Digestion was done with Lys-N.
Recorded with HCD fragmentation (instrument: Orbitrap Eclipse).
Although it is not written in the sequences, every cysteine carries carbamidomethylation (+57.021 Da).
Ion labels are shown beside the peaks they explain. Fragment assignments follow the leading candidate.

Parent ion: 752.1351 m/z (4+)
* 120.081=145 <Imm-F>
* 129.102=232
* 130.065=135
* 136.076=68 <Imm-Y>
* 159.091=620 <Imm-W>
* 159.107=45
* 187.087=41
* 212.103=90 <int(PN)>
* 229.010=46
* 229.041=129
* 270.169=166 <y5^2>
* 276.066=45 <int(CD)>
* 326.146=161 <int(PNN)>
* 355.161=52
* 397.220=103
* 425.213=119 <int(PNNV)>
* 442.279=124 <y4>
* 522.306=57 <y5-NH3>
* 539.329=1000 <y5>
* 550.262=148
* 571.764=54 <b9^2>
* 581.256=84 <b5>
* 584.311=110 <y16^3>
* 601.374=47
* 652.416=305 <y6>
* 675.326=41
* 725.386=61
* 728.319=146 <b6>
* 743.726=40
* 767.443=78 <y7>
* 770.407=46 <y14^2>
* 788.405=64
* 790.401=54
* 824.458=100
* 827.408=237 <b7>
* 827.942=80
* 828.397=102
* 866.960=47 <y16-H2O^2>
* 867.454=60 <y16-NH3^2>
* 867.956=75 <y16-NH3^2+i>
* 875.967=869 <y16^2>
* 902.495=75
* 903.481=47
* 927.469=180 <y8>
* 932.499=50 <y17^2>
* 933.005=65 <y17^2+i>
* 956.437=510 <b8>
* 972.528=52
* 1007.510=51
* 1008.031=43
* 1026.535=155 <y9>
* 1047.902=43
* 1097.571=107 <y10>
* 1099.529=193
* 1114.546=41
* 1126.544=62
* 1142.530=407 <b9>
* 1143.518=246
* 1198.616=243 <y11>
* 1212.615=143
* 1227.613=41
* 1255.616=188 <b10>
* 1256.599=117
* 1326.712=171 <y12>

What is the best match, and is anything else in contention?
KN(deam)SSYFVEWIPNNVKTAVCDIPPRGL, probability 0.95

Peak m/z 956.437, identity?
At m/z 956.437 the ion is b8, which denotes the first 8 residues (KNSSYFVE), charge 1+.